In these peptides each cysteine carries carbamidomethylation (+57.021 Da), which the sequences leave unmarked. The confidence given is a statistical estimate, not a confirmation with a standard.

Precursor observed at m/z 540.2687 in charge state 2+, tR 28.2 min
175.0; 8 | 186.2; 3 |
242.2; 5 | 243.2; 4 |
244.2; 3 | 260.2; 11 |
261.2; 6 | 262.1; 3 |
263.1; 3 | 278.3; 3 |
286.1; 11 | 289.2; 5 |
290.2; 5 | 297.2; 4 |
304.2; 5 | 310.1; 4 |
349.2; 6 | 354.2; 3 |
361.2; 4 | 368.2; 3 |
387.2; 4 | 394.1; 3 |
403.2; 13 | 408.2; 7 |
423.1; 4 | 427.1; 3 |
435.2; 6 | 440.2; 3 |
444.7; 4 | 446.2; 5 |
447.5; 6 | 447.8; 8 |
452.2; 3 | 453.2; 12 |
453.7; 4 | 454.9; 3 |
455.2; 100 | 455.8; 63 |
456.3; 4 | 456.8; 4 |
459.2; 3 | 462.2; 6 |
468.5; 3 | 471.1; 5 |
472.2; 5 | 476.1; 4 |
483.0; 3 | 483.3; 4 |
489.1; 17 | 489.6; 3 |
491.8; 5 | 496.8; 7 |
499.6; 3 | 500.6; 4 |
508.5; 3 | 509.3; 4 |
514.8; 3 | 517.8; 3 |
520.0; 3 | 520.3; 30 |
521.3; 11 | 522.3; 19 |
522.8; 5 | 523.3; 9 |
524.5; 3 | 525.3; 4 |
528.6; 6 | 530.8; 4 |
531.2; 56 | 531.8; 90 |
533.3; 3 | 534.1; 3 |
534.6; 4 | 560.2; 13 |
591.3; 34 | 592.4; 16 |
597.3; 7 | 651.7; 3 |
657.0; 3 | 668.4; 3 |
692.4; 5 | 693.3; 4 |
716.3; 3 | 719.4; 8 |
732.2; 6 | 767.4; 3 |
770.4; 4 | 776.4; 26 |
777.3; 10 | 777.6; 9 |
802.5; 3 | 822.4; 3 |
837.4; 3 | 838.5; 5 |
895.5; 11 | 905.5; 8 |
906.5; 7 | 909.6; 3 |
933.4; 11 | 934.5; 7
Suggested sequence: SSEGQAPLYK
Probability: 0.99
Modified residues: none; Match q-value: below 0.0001; From protein: Uncharacterized protein (AB1Y20_007191, A0AB34ITT5); Location: 163-172; Protein's organism: Prymnesium parvum; Observed mass: 1078.523 Da
Annotated peaks:
* 175.0 = b2
* 286.1 = b3-H2O
* 304.2 = b3
* 310.1 = y2
* 361.2 = b4
* 453.2 = y8++
* 471.1 = b5-H2O
* 489.1 = b5
* 520.3 = y4
* 521.3 = y4 isotope
* 531.2 = p-H2O++
* 560.2 = b6
* 591.3 = y5
* 592.4 = y5 isotope
* 719.4 = y6
* 770.4 = b8
* 776.4 = y7
* 777.3 = y7 isotope
* 933.4 = b9
* 934.5 = b9 isotope

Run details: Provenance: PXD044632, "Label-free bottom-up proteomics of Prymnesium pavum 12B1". Organism: Prymnesium parvum. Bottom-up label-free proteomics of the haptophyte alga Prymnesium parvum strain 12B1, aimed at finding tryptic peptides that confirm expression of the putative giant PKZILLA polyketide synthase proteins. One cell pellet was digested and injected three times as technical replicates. Conditions of this sample: strain: 12B1; material: lyophilized cell pellet; extract: tryptic peptides (urea/SDS lysate). For digestion, trypsin was used. The fragmentation method was CID, and the measurements were made on Orbitrap Fusion. Fragment tolerance: 0.5 m/z.